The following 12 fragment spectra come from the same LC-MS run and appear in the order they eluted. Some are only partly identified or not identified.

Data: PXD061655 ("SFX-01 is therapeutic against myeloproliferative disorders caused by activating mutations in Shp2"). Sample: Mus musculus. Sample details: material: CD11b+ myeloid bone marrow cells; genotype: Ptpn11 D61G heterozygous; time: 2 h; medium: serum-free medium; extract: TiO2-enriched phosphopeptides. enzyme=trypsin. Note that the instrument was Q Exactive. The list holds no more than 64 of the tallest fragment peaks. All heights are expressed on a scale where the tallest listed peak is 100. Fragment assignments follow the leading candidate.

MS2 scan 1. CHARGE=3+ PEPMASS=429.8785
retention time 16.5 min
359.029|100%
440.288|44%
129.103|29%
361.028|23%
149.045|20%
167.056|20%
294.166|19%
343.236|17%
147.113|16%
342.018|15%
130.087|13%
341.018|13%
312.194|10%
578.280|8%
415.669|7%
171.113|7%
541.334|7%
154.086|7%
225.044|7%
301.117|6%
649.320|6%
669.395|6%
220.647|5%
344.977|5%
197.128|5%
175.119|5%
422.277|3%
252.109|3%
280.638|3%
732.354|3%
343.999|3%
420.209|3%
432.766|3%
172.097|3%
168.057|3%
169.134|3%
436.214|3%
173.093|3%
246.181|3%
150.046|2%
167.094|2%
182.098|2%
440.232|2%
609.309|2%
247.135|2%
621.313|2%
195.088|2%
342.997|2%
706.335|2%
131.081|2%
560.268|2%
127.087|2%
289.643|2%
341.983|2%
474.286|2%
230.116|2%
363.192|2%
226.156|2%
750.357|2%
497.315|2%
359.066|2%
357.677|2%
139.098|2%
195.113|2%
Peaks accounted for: y1+ +K at 147.11 | y2+ +V at 246.18 | y3+ +P at 343.24 | y4+ +P at 440.29 | y4++ at 220.65 | y5+ +T at 541.33 | y7+ +GA at 669.40 | b2+ +RH at 294.17 | y1-H2O+ at 129.10 | y1-NH3+ at 130.09 | y4-H2O+ at 422.28 | b3-H3PO4+ at 363.19 | b3-H3PO4++ at 182.10 | b4-H3PO4+ at 420.21 | b5-H2O++ at 301.12 | b6-H3PO4+ at 578.28 | b6-H3PO4++ at 289.64 | b7-H3PO4+ at 649.32 | b8-H3PO4+ at 750.36 | b8-H2O++ at 415.67 | internal TGA at 230.12
Possible sequences:
1. RHS(ph)GTGATPPVK (95%)
Elemental formula: C51H87N18O19P
Bond coverage: 7 of 11

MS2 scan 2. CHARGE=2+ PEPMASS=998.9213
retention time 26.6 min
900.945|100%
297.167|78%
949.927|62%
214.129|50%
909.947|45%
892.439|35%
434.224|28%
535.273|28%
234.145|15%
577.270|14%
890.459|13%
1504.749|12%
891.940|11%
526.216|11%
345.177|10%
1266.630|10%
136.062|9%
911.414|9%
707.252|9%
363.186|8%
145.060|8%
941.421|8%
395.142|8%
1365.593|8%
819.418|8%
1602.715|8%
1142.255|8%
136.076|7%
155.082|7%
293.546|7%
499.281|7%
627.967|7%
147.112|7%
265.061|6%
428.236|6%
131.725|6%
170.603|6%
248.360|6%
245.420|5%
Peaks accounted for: y1+ +K at 147.11 | y2+ +S at 234.15 | y3+ +E at 363.19 | y4+ +A at 434.22 | y5+ +T at 535.27 | y8+ +NGL at 819.42 | y9+ +A at 890.46 | y16+ at 1602.72 | b2+ +RG at 214.13 | b3+ +T(ph) at 395.14 | y3-H2O+ at 345.18 | b3-H3PO4+ at 297.17 | b7-H3PO4+ at 707.25 | parent-H3PO4++ at 949.93
Possible sequences:
1. RGT(ph)GGS(ph)ESSKANGLTAESK (50%)
2. RGT(ph)GGSES(ph)SKANGLTAESK (20%)
3. RGT(ph)GGSESS(ph)KANGLTAESK (15%)
These differ only in where the modification sits.

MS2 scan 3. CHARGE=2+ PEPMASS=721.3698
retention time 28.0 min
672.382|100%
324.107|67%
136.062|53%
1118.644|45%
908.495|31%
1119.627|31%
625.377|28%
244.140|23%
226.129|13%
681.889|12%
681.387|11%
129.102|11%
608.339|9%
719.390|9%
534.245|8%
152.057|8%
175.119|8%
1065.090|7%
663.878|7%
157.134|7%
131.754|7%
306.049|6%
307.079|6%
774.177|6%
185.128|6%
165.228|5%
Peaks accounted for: y5+ at 625.38 | y8+ +PGE at 908.50 | y10+ +PL at 1118.64 | b2+ +RS(ph) at 324.11 | b4+ +PL at 534.25 | y1-H2O+ at 129.10 | b2-H3PO4+ at 226.13 | b2-NH3+ at 307.08 | b7-H3PO4+ at 719.39 | parent-H3PO4++ at 672.38
Possible sequences:
1. RS(ph)PLPGEPQRPK (90%)
Elemental formula: C59H101N20O20P
Bond coverage: 3 of 11

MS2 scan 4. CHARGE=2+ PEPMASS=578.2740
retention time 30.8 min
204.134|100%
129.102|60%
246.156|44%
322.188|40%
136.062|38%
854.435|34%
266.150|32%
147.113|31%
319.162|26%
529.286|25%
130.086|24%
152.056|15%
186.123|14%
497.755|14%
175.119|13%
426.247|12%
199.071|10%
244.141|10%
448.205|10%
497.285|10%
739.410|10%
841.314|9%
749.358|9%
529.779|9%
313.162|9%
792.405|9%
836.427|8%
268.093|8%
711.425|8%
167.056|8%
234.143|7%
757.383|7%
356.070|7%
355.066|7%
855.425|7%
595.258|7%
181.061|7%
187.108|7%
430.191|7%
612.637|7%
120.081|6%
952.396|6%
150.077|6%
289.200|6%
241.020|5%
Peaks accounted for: y1+ +K at 147.11 | y2+ +G at 204.13 | y3+ +D at 319.16 | y4+ +E at 448.21 | b2+ +RS at 244.14 | b5+ +S(ph)LA at 595.26 | y1-H2O+ at 129.10 | y1-NH3+ at 130.09 | y2-H2O+ at 186.12 | y2-NH3+ at 187.11 | y4-H2O+ at 430.19 | b3-H3PO4+ at 313.16 | b4-H3PO4+ at 426.25 | b5-H3PO4+ at 497.29 | b7-H3PO4+ at 739.41 | b8-H3PO4+ at 854.44 | parent-H3PO4++ at 529.29
Possible sequences:
1. RSS(ph)LAIEDGK (90%)
2. RS(ph)SLAIEDGK (10%)
These differ only in where the modification sits.
Elemental formula: C44H79N14O20P
Bond coverage: 6 of 9

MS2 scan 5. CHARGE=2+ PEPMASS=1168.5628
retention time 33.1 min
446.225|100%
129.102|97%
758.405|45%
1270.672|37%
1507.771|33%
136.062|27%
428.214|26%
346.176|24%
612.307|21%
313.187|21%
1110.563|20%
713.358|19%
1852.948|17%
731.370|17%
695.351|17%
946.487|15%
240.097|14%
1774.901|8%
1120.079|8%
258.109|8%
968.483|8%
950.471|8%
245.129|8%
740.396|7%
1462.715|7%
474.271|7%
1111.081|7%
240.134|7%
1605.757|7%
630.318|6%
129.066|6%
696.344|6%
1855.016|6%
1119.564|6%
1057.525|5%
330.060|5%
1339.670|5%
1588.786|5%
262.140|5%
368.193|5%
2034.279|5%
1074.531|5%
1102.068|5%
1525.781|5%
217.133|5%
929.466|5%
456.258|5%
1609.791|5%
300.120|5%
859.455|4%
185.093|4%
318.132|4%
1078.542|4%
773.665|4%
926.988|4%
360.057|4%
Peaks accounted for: y2+ +DK at 262.14 | y4+ +PS at 446.23 | y7+ +PSK at 758.41 | y8+ +T at 859.46 | y9+ +S at 946.49 | y10+ +Q at 1074.53 | y12+ +PV at 1270.67 | y15+ +PAS(ph) at 1605.76 | b2+ +EQ at 258.11 | b5+ +KPF at 630.32 | b6+ +T at 731.37 | y1-H2O+ at 129.10 | y4-H2O+ at 428.21 | y7-H2O+ at 740.40 | y9-NH3+ at 929.47 | y10-NH3+ at 1057.53 | y13-H3PO4+ at 1339.67 | y15-H3PO4+ at 1507.77 | y18-H3PO4+ at 1852.95 | y18-H3PO4++ at 926.99 | b2-H2O+ at 240.10 | b3-H2O+ at 368.19 | b5-H2O+ at 612.31 | b6-H2O+ at 713.36 | b9-H3PO4+ at 968.48 | parent-H3PO4++ at 1119.56 | internal PS at 185.09 | internal PF-CO at 217.13 | internal PF at 245.13 | internal PSD at 300.12 | internal PSK at 313.19 | internal PFT at 346.18 | internal KPFT at 474.27
Possible sequences:
1. EQKPFTPAS(ph)PVQSTPSKPSDK (99%)
Elemental formula: C99H159N26O37P
Bond coverage: 10 of 20

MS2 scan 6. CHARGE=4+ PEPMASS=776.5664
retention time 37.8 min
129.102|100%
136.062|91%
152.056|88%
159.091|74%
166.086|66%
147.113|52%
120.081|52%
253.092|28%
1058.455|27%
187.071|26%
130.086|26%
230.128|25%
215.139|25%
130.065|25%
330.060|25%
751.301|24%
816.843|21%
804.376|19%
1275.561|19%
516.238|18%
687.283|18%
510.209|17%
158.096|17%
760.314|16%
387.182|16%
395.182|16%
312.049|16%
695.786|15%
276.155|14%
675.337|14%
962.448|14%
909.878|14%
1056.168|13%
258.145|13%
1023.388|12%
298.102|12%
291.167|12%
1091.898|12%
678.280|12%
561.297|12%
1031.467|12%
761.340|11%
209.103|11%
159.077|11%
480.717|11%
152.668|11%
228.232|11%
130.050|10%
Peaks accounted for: y1+ +K at 147.11 | y2+ +E at 276.16 | y4+ +RE at 561.30 | y5+ +N at 675.34 | y6+ +E at 804.38 | y8+ +GT at 962.45 | y17++ at 1023.39 | b3+ +WAH at 395.18 | b4+ +D at 510.21 | b9+ at 1058.46 | b12++ +EGE at 687.28 | y1-H2O+ at 129.10 | y1-NH3+ at 130.09 | y2-H2O+ at 258.15 | y3-H2O+ at 387.18 | y9-H3PO4+ at 1031.47 | y9-H3PO4++ at 516.24 | y11-H3PO4+ at 1275.56 | y12-H3PO4++ at 695.79 | y13-H3PO4++ at 760.31 | y14-H3PO4++ at 816.84 | y16-H3PO4++ at 909.88 | b12-H2O++ at 678.28 | a2+ at 230.13 | internal GT at 159.08 | internal GE at 187.07 | internal AH at 209.10 | internal HD at 253.09 | immonium F at 120.08 | immonium W at 159.09
Possible sequences:
1. WAHDKFSGEEGEIEDDES(ph)GTENREEK (95%)
Elemental formula: C125H184N35O56P
Bond coverage: 10 of 25

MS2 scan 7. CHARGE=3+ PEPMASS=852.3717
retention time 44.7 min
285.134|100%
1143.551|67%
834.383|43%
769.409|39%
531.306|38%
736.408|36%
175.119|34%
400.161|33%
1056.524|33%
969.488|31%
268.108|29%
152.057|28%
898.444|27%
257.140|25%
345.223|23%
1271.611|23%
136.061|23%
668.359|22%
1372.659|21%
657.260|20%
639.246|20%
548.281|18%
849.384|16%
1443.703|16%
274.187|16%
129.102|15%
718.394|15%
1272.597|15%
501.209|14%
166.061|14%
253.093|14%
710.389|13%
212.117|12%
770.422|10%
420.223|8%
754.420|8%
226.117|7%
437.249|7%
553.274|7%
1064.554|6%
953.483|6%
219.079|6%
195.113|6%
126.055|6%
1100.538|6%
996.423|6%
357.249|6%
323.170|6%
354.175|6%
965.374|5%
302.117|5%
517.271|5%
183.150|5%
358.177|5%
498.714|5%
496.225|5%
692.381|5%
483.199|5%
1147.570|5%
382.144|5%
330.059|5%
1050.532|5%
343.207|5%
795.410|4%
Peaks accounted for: y1+ +R at 175.12 | y2+ +V at 274.19 | y3+ +A at 345.22 | y4+ +W at 531.31 | y5+ +H at 668.36 | y6+ +T at 769.41 | y7+ +E at 898.44 | y8+ +A at 969.49 | y9+ +S at 1056.52 | y10+ +S at 1143.55 | y11+ +Q at 1271.61 | y12+ +T at 1372.66 | y13+ +A at 1443.70 | b2+ +FH at 285.13 | b3+ +D at 400.16 | b4+ +T at 501.21 | b8+ at 965.37 | b6-H3PO4+ at 657.26 | a2+ at 257.14 | internal M(ox)A at 219.08 | internal HD at 253.09 | internal PLM(ox) at 358.18
Possible sequences:
1. FHDTSS(ph)PLM(ox)ATQSSAETHWAVR (75%)
2. FHDTS(ph)SPLM(ox)ATQSSAETHWAVR (25%)
These differ only in where the modification sits.

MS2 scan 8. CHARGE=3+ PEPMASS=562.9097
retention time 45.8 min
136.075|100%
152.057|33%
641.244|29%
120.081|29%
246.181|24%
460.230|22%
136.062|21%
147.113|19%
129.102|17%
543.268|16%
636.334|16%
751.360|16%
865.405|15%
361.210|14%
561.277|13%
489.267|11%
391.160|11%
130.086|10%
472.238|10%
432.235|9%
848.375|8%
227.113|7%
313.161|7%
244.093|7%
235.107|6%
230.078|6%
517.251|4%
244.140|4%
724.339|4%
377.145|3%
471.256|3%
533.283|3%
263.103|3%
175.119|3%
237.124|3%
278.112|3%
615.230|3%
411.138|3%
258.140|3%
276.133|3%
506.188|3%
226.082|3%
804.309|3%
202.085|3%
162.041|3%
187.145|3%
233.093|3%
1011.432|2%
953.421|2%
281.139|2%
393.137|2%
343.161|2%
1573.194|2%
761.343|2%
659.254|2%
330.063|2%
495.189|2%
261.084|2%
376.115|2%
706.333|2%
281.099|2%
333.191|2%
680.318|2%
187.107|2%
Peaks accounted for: y1+ +K at 147.11 | y2+ +V at 246.18 | y3+ +D at 361.21 | y4+ +Q at 489.27 | y5+ +F at 636.33 | y6+ +D at 751.36 | y7+ +N at 865.41 | b2+ +SR at 244.14 | b3+ +S(ph) at 411.14 | b5+ +FT at 659.25 | y1-H2O+ at 129.10 | y1-NH3+ at 130.09 | y4-H2O+ at 471.26 | y4-NH3+ at 472.24 | y7-NH3+ at 848.38 | y8-NH3+ at 1011.43 | b2-NH3+ at 227.11 | b3-H3PO4+ at 313.16 | b4-H3PO4+ at 460.23 | b5-H3PO4+ at 561.28 | b5-H2O+ at 641.24 | b5-H3PO4++ at 281.14 | b6-H3PO4+ at 724.34 | b6-H2O+ at 804.31 | internal ND at 230.08 | internal DF-CO at 235.11 | internal QD at 244.09 | internal DF at 263.10 | internal FQ at 276.13 | internal YN at 278.11 | internal QDV at 343.16 | internal NDF at 377.15 | internal DFQ at 391.16 | internal YND at 393.14 | internal DFQD at 506.19 | immonium F at 120.08 | immonium Y at 136.08
Possible sequences:
1. SRS(ph)FTYNDFQDVK (99%)
Elemental formula: C71H104N19O27P
Bond coverage: 10 of 12

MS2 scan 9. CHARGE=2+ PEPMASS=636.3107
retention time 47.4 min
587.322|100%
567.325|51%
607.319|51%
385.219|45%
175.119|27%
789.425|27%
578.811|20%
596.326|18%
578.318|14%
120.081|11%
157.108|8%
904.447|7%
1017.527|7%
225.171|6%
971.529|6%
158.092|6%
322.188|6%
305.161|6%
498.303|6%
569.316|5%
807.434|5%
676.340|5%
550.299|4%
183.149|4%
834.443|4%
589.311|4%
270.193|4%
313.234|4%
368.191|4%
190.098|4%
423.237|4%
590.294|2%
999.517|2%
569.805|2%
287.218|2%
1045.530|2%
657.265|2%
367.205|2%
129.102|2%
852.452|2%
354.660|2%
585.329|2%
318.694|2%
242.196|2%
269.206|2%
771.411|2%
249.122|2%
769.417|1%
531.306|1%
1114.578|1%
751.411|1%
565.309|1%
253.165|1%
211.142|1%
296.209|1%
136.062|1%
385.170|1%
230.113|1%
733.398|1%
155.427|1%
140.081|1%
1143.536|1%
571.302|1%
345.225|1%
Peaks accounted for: y1+ +R at 175.12 | y2+ +F at 322.19 | y3+ +T at 423.24 | y5+ +PS at 607.32 | b2+ +RI at 270.19 | b3+ +D at 385.22 | b4+ +I at 498.30 | y1-H2O+ at 157.11 | y1-NH3+ at 158.09 | y2-NH3+ at 305.16 | y5-H2O+ at 589.31 | y5-NH3+ at 590.29 | y6-H3PO4+ at 676.34 | y7-H3PO4+ at 789.43 | y8-H3PO4+ at 904.45 | y9-H3PO4+ at 1017.53 | b2-NH3+ at 253.17 | b3-H2O+ at 367.21 | b3-NH3+ at 368.19 | b5-H3PO4+ at 567.33 | b7-H3PO4+ at 751.41 | b8-H3PO4+ at 852.45 | b9-H3PO4+ at 999.52 | a2+ at 242.20 | parent-H3PO4++ at 587.32 | internal TF at 249.12 | immonium F at 120.08
Possible sequences:
1. RIDIS(ph)PSTFR (99%)
Elemental formula: C52H87N16O19P
Bond coverage: 7 of 9

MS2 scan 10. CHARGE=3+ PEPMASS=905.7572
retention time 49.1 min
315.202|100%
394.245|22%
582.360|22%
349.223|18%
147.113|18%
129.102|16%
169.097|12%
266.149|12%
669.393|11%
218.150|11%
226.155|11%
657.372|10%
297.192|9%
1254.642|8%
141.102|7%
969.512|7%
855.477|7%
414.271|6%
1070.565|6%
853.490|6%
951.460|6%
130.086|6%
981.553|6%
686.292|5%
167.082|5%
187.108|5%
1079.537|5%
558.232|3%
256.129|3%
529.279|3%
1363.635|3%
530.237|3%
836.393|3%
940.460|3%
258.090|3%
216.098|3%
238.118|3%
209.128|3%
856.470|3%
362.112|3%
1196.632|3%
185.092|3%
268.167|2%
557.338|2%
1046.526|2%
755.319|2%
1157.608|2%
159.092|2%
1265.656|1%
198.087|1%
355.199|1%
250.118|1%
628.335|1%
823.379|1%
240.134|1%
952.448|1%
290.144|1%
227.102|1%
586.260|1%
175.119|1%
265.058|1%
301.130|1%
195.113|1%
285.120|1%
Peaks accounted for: y1+ +K at 147.11 | y2+ +A at 218.15 | y3+ +P at 315.20 | y4+ +V at 414.27 | y6+ +PA at 582.36 | y7+ +S at 669.39 | y8+ +W at 855.48 | y9+ +N at 969.51 | y10+ +T at 1070.57 | y11+ +S at 1157.61 | y12+ +P at 1254.64 | b2+ +KP at 226.16 | b4+ +PA at 394.25 | b9+ at 951.46 | b10+ +Q at 1079.54 | y1-H2O+ at 129.10 | y1-NH3+ at 130.09 | y3-H2O+ at 297.19 | b2-NH3+ at 209.13 | b7-H3PO4+ at 657.37 | b9-H3PO4+ at 853.49 | b10-H3PO4+ at 981.55 | b12-H3PO4+ at 1196.63 | b13-H3PO4+ at 1363.64 | internal PA-CO at 141.10 | internal PS-H2O at 167.08 | internal PA at 169.10 | internal PS at 185.09 | internal PP at 195.11 | internal QS-H2O at 198.09 | internal QS at 216.10 | internal SPA-H2O at 238.12 | internal SPA at 256.13 | internal PS(ph) at 265.06 | internal PPA at 266.15 | internal PAV at 268.17 | internal NW at 301.13 | internal SPAV at 355.20 | internal PPS(ph) at 362.11 | internal PPS(ph)PV at 558.23 | internal PSTNW at 586.26 | internal PPS(ph)PVQ at 686.29 | immonium W at 159.09
Possible sequences:
1. KPPAPPS(ph)PVQSQS(ph)PSTNWSPAVPAK (95%)
Elemental formula: C115H181N31O41P2
Bond coverage: 15 of 24

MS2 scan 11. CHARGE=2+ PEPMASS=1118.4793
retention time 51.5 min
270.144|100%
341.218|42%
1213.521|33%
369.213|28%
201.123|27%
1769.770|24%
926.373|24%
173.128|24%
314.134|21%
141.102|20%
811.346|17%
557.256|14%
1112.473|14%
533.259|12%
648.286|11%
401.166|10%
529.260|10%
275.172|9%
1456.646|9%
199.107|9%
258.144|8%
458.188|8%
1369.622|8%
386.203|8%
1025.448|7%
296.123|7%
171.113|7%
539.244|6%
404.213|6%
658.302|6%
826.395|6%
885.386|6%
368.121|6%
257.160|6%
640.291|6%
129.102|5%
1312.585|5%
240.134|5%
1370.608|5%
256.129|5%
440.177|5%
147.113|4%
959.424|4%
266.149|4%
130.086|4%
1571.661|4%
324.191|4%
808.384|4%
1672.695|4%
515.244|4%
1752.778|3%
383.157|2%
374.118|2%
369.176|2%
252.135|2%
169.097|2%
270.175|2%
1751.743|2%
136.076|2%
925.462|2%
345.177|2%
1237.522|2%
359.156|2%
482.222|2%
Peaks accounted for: y1+ +K at 147.11 | y2+ +Q at 275.17 | y3+ +E at 404.21 | y4+ +E at 533.26 | y5+ +D at 648.29 | y6+ +Y at 811.35 | y7+ +D at 926.37 | y8+ +V at 1025.45 | y9+ +S at 1112.47 | y10+ +T at 1213.52 | y11+ +V at 1312.59 | y12+ +G at 1369.62 | y13+ +S at 1456.65 | y14+ +D at 1571.66 | y16+ +PT at 1769.77 | y16++ at 885.39 | b2+ +SL at 201.12 | b3+ +S(ph) at 368.12 | y1-H2O+ at 129.10 | y1-NH3+ at 130.09 | y2-H2O+ at 257.16 | y2-NH3+ at 258.14 | y3-H2O+ at 386.20 | y4-H2O+ at 515.24 | y16-H2O+ at 1751.74 | b3-H3PO4+ at 270.14 | b4-H3PO4+ at 369.21 | b9-H3PO4+ at 826.40 | b10-H3PO4+ at 925.46 | a2+ at 173.13 | internal PT-CO at 171.11 | internal PT at 199.11 | internal PTD-H2O at 296.12 | internal PTD at 314.13 | internal SGVT at 345.18 | internal DSGV at 359.16 | internal DEE at 374.12 | internal PTDS at 401.17 | internal PTDSG at 458.19 | internal PTDSGV at 557.26 | immonium Y at 136.08
Possible sequences:
1. SLS(ph)VPTDSGVTSVDYDEEQK (99%)
Elemental formula: C90H143N22O42P
Bond coverage: 17 of 19

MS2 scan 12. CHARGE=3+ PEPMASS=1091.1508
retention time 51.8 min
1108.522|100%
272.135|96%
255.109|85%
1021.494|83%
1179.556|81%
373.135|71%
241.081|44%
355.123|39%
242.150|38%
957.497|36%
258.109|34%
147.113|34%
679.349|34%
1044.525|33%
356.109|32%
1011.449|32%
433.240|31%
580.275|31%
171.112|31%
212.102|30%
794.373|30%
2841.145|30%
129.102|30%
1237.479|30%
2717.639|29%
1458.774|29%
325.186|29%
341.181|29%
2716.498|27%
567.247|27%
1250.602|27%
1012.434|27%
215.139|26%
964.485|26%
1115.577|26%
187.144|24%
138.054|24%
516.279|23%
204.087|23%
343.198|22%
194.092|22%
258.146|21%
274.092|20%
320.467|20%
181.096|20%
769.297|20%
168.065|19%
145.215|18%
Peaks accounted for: y1+ +K at 147.11 | y4+ +ASQ at 433.24 | y5+ +M(ox) at 580.28 | y6+ +V at 679.35 | y7+ +D at 794.37 | y9+ +GL at 964.49 | y10+ +G at 1021.49 | y11+ +S at 1108.52 | y12+ +A at 1179.56 | y13+ +A at 1250.60 | b2+ +DR at 272.14 | b10+ at 1237.48 | y1-H2O+ at 129.10 | y2-NH3+ at 258.15 | y5-CH4SO+ at 516.28 | y10-CH4SO+ at 957.50 | y11-CH4SO+ at 1044.53 | b2-NH3+ at 255.11 | b5-H3PO4+ at 567.25 | b7-H3PO4+ at 769.30 | b9-H3PO4+ at 1011.45 | internal GL at 171.11 | internal TI-CO at 187.14 | internal TI at 215.14 | internal LQ at 242.15 | internal QE at 258.11 | internal LQT-H2O at 325.19 | internal PTAA at 341.18 | internal LQT at 343.20 | internal QED-H2O at 355.12 | internal QED at 373.14
Possible sequences:
1. DRPS(ph)ESDELQTIQEDPTAASGGLDVM(ox)ASQK (65%)
2. DRPSES(ph)DELQTIQEDPTAASGGLDVM(ox)ASQK (30%)
These differ only in where the modification sits.